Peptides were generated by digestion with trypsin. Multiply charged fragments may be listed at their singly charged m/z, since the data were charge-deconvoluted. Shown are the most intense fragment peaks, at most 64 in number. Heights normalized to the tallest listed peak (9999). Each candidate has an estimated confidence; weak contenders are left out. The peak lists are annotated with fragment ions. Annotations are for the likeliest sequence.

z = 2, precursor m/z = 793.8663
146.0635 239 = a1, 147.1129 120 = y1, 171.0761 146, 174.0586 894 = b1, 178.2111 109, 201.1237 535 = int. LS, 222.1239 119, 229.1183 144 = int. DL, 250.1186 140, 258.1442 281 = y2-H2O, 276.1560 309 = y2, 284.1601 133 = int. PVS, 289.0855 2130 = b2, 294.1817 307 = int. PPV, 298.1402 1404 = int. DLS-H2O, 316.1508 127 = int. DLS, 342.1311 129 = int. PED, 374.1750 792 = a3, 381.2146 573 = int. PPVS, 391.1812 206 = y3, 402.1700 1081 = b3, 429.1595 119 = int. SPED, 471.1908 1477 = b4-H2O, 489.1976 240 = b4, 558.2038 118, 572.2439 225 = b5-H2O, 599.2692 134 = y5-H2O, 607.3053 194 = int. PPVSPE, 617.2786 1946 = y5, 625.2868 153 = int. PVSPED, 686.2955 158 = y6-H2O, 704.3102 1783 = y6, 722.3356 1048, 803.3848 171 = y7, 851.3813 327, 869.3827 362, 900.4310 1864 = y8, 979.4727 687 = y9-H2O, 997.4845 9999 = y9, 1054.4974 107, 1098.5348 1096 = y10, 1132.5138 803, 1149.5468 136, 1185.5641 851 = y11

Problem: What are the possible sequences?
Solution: [Acetyl]-MDLSTPPVSPEDEK [99%]

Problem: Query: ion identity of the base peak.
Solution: The peak at m/z 997.4845 is assigned to y9, which represents the last 9 residues (PPVSPEDEK), charge 1+.

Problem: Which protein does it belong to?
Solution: TD and POZ domain-containing protein 5-like (LOC113494595, A0A7E5VKI1, Trichoplusia ni), residues 1 to 14.